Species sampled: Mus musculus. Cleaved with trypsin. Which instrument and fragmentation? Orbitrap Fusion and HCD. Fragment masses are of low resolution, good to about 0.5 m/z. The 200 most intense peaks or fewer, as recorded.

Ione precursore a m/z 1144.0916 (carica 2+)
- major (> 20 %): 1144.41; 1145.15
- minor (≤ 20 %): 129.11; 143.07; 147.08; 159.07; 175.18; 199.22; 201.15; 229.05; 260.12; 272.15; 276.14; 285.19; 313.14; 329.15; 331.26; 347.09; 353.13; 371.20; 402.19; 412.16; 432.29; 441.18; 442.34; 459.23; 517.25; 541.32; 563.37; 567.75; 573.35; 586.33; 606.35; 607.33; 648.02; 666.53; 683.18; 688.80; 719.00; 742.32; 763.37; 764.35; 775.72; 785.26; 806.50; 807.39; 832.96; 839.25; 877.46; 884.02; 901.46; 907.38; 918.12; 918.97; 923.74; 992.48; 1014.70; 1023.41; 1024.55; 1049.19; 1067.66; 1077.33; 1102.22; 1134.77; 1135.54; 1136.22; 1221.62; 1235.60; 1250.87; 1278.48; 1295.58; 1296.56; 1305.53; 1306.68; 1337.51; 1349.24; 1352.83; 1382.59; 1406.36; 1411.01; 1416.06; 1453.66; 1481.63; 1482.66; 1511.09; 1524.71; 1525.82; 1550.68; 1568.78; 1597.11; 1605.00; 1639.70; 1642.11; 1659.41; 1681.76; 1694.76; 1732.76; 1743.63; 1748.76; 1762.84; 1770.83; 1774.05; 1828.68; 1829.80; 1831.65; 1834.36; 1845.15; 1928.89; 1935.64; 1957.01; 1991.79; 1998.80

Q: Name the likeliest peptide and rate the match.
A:
* AVTGYRDPYSGQSVSLFQALK (99%)

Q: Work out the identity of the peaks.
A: 129.11 [y1-H2O], 143.07 [a2], 147.08 [y1], 260.12 [y2], 272.15 [b3], 313.14 [y3-H2O], 329.15 [b4], 331.26 [y3], 441.18 [y4-H2O], 459.23 [y4], 606.35 [y5], 607.33 [y5 13C], 763.37 [b7], 764.35 [b7 13C], 806.50 [y7], 992.48 [y9], 1014.70 [b19^2], 1023.41 [b9], 1024.55 [b9 13C], 1135.54 [precursor-H2O^2], 1278.48 [b12-NH3], 1295.58 [b12], 1382.59 [b13], 1453.66 [a14], 1481.63 [b14], 1524.71 [y14], 1525.82 [y14 13C], 1550.68 [b15-H2O], 1568.78 [b15], 1639.70 [y15], 1681.76 [b16], 1828.68 [b17], 1957.01 [b18]